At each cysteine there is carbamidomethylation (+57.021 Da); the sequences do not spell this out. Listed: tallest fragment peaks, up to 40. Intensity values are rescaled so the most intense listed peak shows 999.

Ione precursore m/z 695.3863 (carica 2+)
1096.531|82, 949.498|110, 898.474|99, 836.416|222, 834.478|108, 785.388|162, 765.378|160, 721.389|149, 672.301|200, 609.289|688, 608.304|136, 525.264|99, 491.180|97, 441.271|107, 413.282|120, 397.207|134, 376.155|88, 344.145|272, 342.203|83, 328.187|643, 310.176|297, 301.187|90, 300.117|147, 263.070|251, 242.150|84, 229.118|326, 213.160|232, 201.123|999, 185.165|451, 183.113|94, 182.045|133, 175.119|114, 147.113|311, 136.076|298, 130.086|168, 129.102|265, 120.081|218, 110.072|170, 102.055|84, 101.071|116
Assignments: y1 (147.11); y2 (310.18); y5 (609.29); y7 (765.38); y8 (836.42); y9 (949.50); b2 (213.16); b3 (328.19); b4 (441.27); y1-H2O (129.10); y1-NH3 (130.09); a2 (185.17); internal IAG (242.15); internal PSD (300.12); internal DII (342.20); Y immonium (136.08)
Match: LVDIIAGVPSDYK
Reliability: near certain, 99%
Modified residues: none | Elemental formula: C64H104N14O20 | Error: +2.1 ppm | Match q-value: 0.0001 | Protein match: Elongator complex protein 3 (elpc-3, Q23651) | Order not shown by the fragments: L1-V2, G7-V8, P9-D11
Likely also present: DLDM(ox)LLM(ox)QSYK/2 at m/z 694.83, with b2 (229.12); b3 (344.15); y3 (397.21); b4 (491.18); y4 (525.26); y5 (672.30); y6 (785.39); y7 (898.47)

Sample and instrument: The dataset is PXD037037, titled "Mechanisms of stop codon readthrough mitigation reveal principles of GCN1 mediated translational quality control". Organisms in this study: Caenorhabditis elegans and Homo sapiens. Enzyme: trypsin. Setup: Q Exactive HF, HCD.